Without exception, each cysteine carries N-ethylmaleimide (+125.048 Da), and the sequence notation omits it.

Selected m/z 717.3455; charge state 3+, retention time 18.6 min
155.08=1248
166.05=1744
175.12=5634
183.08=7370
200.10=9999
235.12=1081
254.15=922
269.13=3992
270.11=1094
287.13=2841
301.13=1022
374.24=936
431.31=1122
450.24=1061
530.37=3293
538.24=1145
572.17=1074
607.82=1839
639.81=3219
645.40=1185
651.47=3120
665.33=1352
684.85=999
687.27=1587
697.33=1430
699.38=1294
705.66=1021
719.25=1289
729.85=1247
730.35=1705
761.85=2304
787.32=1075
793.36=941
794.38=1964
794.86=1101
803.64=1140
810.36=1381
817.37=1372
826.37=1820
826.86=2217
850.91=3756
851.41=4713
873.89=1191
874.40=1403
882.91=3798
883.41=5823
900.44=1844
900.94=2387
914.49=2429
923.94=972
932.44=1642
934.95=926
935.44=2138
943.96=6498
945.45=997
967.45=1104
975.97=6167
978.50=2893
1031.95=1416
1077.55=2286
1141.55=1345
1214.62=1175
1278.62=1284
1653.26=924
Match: AQSVLEEDHYGM(ox)EDVKKR (prob. 99%)
Modified residues: oxidation on M12 | Theoretical neutral mass: 2149.0110 Da | Mass error: +1.7 ppm | Share of listed intensity explained: 74% | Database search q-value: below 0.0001 | Protein: Lon protease homolog, mitochondrial (Lonp1, Q924S5) | Taxon: Rattus norvegicus | Precursor neutral mass: 2149.015 Da | Stretches of unproven order: A1-Q2, G11-E13
Annotated peaks:
ion	m/z
y1	175.12
b2-NH3	183.08
b2	200.10
b3-H2O	269.13
b3-NH3	270.11
b3	287.13
HY internal	301.13
y3	431.31
y4	530.37
y10-CH4SO++	607.82
y10++	639.81
y5	645.40
y11-CH4SO++	665.33
y11++	697.33
y12-CH4SO++	729.85
y12-CH4SO++ isotope	730.35
y12++	761.85
y13-H2O++	817.37
y13++	826.37
y13++ isotope	826.86
y14-CH4SO++	850.91
y14-CH4SO++ isotope	851.41
y14-H2O++	873.89
y14-NH3++	874.40
y14++	882.91
y14++ isotope	883.41
y15-CH4SO++	900.44
y15-CH4SO++ isotope	900.94
y15-NH3++	923.94
y15++	932.44
y16-CH4SO++	943.96
y16-NH3++	967.45
y16++	975.97
y8	978.50
y9	1141.55
y10-CH4SO	1214.62
y10	1278.62

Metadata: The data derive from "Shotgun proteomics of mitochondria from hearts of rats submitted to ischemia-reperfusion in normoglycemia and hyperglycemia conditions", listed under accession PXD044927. Taxonomy: Rattus norvegicus. Digestion enzyme: trypsin. Instrument = Q Exactive HF.